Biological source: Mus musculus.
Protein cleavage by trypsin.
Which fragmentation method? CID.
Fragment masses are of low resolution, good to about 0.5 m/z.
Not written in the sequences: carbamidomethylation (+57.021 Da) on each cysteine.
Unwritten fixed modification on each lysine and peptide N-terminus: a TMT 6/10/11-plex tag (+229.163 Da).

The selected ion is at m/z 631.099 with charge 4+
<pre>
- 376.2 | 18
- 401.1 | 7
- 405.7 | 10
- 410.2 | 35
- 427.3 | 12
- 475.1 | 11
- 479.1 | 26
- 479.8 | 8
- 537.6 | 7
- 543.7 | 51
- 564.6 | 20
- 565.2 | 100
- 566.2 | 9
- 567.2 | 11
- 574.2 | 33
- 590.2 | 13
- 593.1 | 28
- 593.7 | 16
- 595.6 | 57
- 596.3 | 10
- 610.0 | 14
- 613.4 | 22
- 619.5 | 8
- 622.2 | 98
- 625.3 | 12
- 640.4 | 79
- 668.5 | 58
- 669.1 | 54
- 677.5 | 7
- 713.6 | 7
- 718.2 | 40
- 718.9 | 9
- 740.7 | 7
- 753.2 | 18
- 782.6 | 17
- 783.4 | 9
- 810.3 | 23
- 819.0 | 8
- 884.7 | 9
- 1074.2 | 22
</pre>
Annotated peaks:
  427.3 y11 3+
  668.5 y12 2+ +G
  718.2 y13 2+ +V
  884.7 y16 2+ +GFE
  753.2 b5
  819.0 b14 2+
  543.7 b8 2+ or y9 2+
  640.4 b4 or y11 2+
  810.3 b6 or y6-H2O
Interpretation: SLPLIGFEVGPPEAGERPDRR
Confidence: 99%
Elemental formula: C109[13C]4H182N31[15N]O33; Monoisotopic mass: 2520.3652 Da; Share of listed intensity explained: 30%; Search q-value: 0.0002; Order not shown by the fragments: S1-I5, G6-E8, P11-A14, G15-R21